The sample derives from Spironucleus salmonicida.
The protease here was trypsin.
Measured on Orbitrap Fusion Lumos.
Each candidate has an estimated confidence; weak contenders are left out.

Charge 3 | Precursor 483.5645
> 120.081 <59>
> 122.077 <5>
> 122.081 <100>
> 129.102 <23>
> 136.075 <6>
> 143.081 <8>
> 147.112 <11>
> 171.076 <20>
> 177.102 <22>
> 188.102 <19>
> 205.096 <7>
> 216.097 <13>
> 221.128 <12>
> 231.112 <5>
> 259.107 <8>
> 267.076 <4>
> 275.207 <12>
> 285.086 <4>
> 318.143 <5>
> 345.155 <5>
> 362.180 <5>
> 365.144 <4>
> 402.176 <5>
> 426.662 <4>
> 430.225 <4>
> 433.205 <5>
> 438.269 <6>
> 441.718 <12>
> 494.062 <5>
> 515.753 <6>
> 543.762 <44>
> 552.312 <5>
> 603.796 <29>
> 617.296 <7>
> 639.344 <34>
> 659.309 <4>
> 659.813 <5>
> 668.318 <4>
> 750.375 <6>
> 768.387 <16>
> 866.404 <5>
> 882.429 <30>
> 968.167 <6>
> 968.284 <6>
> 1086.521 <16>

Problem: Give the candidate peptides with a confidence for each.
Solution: NTFGFNESNYKK
Conf.: high, 99%
Next best: nothing close

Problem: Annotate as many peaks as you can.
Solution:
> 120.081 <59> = imm F
> 122.077 <5> = ?
> 122.081 <100> = ?
> 129.102 <23> = y1-H2O+
> 136.075 <6> = imm Y
> 143.081 <8> = ?
> 147.112 <11> = y1+
> 171.076 <20> = ?
> 177.102 <22> = FG-CO internal
> 188.102 <19> = a2+
> 205.096 <7> = FG internal
> 216.097 <13> = b2+
> 221.128 <12> = ?
> 231.112 <5> = ?
> 259.107 <8> = ?
> 267.076 <4> = ?
> 275.207 <12> = y2+
> 285.086 <4> = ?
> 318.143 <5> = ?
> 345.155 <5> = b3-H2O+
> 362.180 <5> = ?
> 365.144 <4> = SNY internal
> 402.176 <5> = b4-H2O+
> 426.662 <4> = ?
> 430.225 <4> = ?
> 433.205 <5> = y7-NH3++
> 438.269 <6> = y3+
> 441.718 <12> = y7++
> 494.062 <5> = ?
> 515.753 <6> = ?
> 543.762 <44> = y9++
> 552.312 <5> = y4+
> 603.796 <29> = ?
> 617.296 <7> = y10++
> 639.344 <34> = y5+
> 659.309 <4> = y11-NH3++
> 659.813 <5> = y11-NH3++ isotope
> 668.318 <4> = ?
> 750.375 <6> = y6-H2O+
> 768.387 <16> = y6+
> 866.404 <5> = ?
> 882.429 <30> = y7+
> 968.167 <6> = ?
> 968.284 <6> = ?
> 1086.521 <16> = y9+

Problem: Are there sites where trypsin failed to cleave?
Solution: Yes: after K11 (1 in all).

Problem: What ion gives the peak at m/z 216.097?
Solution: Peak m/z 216.097 -> b2+: the first 2 residues (NT), charge 1+.

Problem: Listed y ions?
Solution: y1, y2, y3, y4, y5, y6, y7, y9 and y10.